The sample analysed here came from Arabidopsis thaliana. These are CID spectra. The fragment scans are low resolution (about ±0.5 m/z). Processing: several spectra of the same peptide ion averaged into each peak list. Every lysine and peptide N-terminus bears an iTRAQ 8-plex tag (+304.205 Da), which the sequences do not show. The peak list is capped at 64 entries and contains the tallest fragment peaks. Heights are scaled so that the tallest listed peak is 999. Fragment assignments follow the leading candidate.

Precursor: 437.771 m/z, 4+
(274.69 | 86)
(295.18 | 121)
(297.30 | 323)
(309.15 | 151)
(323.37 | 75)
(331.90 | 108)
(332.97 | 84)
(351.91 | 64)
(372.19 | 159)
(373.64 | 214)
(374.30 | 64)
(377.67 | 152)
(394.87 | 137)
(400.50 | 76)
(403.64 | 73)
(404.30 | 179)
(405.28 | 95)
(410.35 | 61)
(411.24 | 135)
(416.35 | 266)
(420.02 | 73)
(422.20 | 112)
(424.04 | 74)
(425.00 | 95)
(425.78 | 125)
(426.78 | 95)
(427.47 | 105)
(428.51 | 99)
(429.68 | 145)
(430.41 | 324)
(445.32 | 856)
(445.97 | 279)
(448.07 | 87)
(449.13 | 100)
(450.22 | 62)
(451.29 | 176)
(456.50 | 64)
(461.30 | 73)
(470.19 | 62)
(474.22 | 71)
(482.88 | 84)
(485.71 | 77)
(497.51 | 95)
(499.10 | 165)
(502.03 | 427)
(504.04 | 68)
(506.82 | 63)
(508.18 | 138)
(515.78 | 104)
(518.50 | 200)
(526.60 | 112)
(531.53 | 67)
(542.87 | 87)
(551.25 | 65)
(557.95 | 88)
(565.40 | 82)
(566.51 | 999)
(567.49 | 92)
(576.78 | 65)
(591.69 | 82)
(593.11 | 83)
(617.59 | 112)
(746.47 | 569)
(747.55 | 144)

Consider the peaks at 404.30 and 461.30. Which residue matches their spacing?
The gap comes to 57.00. The residue that fits is glycine (G), residue mass 57.02.

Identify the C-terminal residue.
That is arginine (R).

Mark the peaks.
y7²⁺ = 566.51; y5²⁺ = 445.32; b5 = 746.47; y6²⁺ = 502.03; b6²⁺ = 430.41; y5³⁺ = 297.30; b1 = 404.30; b5 iso1 = 747.55; b2 = 461.30

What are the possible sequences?
- VGGVEIPANKR (99%)

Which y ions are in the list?
y5, y6 and y7.

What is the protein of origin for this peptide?
Small ribosomal subunit protein uS13c (RPS13, P42732), residues 50 to 60.

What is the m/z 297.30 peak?
m/z 297.30 is due to y5³⁺, that is, the last 5 residues (PANKR), charge 3+.

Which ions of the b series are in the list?
b1, b2, b5 and b6.